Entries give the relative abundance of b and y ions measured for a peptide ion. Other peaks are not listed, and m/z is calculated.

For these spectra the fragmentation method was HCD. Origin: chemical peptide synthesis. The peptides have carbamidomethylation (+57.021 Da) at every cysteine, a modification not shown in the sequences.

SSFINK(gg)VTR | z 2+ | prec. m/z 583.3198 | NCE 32
175.071	80 "b2"
175.119	110 "y1"
276.167	150 "y2"
322.140	140 "b3"
366.212	30 "y5²⁺"
375.235	150 "y3"
422.754	60 "y6²⁺"
435.224	20 "b4"
496.288	90 "y7²⁺"
539.804	20 "y8²⁺"
549.267	10 "b5"
617.373	210 "y4"
731.416	999 "y5"
791.405	20 "b6"
844.500	539 "y6"
991.568	210 "y7"
1078.600	10 "y8"

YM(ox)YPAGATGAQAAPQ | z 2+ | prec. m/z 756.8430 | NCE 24
147.076	70 "y1"
244.129	999 "y2"
311.106	30 "b2"
315.166	70 "y3"
474.169	30 "b3"
514.262	10 "y5"
743.368	20 "y8"
770.318	30 "b7"
871.365	20 "b8"
999.424	20 "b10"
1039.517	20 "y12"
1127.483	20 "b11"
1198.520	40 "b12"
1269.557	250 "b13"

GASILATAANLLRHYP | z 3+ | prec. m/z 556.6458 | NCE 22
129.066	60 "b2"
216.098	70 "b3"
279.134	10 "y2"
329.182	80 "b4"
442.266	50 "b5"
492.275	20 "y8²⁺"
513.303	20 "b6"
527.793	50 "y9²⁺"
578.317	170 "y10²⁺"
613.836	639 "y11²⁺"
670.378	999 "y12²⁺"
726.920	150 "y13²⁺"
770.436	360 "y14²⁺"

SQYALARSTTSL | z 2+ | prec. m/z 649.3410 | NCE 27
132.102	80 "y1"
216.098	979 "b2"
219.134	250 "y2"
320.182	70 "y3"
379.161	270 "b3"
395.714	10 "b7²⁺"
421.229	10 "y4"
450.198	130 "b4"
508.261	20 "y5"
540.278	30 "b10²⁺"
541.796	40 "y10²⁺"
563.282	50 "b5"
583.794	20 "b11²⁺"
605.825	10 "y11²⁺"
664.362	130 "y6"
735.400	380 "y7"
790.421	80 "b7"
848.484	380 "y8"
919.521	559 "y9"
978.500	140 "b9"
1079.548	160 "b10"
1082.584	999 "y10"
1166.580	40 "b11"

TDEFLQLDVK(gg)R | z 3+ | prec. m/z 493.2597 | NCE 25
175.119	130 "y1"
217.082	450 "b2"
258.666	30 "y3²⁺"
316.180	60 "y4²⁺"
346.124	160 "b3"
372.722	130 "y5²⁺"
417.257	200 "y2"
436.751	70 "y6²⁺"
493.193	140 "b4"
493.293	559 "y7²⁺"
516.325	250 "y3"
566.827	150 "y8²⁺"
606.277	210 "b5"
631.352	999 "y4"
688.862	150 "y10²⁺"
734.336	150 "b6"
744.436	719 "y5"
872.495	240 "y6"
985.579	90 "y7"

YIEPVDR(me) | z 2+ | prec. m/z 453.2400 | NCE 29
189.135	220 "y1"
250.645	90 "y4²⁺"
277.155	280 "b2"
304.162	90 "y2"
403.230	70 "y3"
406.197	40 "b3"
500.283	969 "y4"
629.325	999 "y5"
742.409	120 "y6"

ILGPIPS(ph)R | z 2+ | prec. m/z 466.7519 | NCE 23
175.119	20 "y1"
227.175	669 "b2"
284.197	130 "b3"
325.157	60 "y5²⁺"
353.668	300 "y6²⁺"
381.250	30 "b4"
410.210	140 "y7²⁺"
439.170	140 "y3"
494.334	60 "b5"
649.307	130 "y5"
706.328	999 "y6"
819.412	110 "y7"

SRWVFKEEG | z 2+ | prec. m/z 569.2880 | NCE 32
205.082	60 "y2"
244.140	130 "b2"
334.124	50 "y3"
430.220	120 "b3"
462.219	150 "y4"
467.251	699 "b7²⁺"
529.288	500 "b4"
531.772	440 "b8²⁺"
609.288	80 "y5"
676.357	999 "b5"
804.452	799 "b6"
894.436	40 "y7"
933.494	200 "b7"

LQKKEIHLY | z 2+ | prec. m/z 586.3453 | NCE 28
182.081	70 "y1"
242.150	350 "b2"
295.165	250 "y2"
370.245	20 "b3"
432.224	170 "y3"
439.266	500 "b7²⁺"
465.774	150 "y7²⁺"
495.808	999 "b8²⁺"
498.340	30 "b4"
529.803	130 "y8²⁺"
545.308	70 "y4"
627.382	90 "b5"
674.351	90 "y5"
740.466	90 "b6"
802.446	250 "y6"
877.525	280 "b7"
930.541	529 "y7"
1058.599	20 "y8"